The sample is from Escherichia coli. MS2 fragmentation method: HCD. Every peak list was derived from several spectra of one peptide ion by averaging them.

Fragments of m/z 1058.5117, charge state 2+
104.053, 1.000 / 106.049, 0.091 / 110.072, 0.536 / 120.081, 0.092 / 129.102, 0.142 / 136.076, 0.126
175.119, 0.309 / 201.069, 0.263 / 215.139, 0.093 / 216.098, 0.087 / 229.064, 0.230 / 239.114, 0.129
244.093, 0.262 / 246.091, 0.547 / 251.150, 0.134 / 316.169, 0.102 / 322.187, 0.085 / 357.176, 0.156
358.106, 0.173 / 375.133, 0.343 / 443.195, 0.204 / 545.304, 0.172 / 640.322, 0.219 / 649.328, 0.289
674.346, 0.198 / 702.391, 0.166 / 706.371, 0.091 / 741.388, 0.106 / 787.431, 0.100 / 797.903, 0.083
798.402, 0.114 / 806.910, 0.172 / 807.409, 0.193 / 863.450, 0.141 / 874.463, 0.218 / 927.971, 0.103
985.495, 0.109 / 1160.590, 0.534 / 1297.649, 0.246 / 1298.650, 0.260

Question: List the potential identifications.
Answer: MNELM[Oxidation]ALHTGQSLEQIER
Certainty: confident
Also possible: -

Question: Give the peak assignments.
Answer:
imm. M	104.053
imm. H	110.072
y1	175.119
int(QS)	216.098
b2-NH3	229.064
int(HT)	239.114
int(NE)	244.093
b2	246.091
int(LH)	251.150
int(ALH)	322.187
int(NEL)	357.176
b3-NH3	358.106
b3	375.133
y4	545.304
y11-H2O^2+	640.322
y11^2+	649.328
y5	674.346
y13^2+	741.388
y6	787.431
y7	874.463
y8-NH3	985.495
y10	1160.590
y11	1297.649
y11 iso1	1298.650

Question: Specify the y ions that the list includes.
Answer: y1, y4, y5, y6, y7, y10, y11 and y13.

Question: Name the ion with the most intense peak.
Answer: The identity of the m/z 104.053 peak is imm. M: the immonium ion of methionine.